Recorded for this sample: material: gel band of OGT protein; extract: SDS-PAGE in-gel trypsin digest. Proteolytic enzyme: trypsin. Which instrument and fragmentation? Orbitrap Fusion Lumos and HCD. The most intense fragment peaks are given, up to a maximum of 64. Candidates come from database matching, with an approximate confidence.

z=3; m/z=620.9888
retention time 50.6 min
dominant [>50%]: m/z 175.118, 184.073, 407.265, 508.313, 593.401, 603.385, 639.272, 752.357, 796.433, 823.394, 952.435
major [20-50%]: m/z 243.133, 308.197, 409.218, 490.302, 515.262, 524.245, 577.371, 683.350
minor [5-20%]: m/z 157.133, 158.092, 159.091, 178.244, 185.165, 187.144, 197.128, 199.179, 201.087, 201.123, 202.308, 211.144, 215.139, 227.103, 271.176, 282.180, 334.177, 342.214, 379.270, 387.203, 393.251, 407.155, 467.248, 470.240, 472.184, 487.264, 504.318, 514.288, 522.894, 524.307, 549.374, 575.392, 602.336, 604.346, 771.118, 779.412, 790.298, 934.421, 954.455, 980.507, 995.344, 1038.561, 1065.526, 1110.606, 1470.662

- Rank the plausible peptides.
  1. FGPNVPALLEAIDDAYR	confident, 99%

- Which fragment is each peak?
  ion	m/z
y1-NH3	158.092
y1	175.118
internal PAL	282.180
y3	409.218
a5	487.264
b5	515.262
y4	524.245
internal PALLE	524.307
y5	639.272
b7	683.350
y6	752.357
b8-NH3	779.412
b8	796.433
y7	823.394
y8-H2O	934.421
y8	952.435
b10	1038.561
y9	1065.526

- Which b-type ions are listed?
  b5, b7, b8 and b10.

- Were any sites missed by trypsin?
  There are none.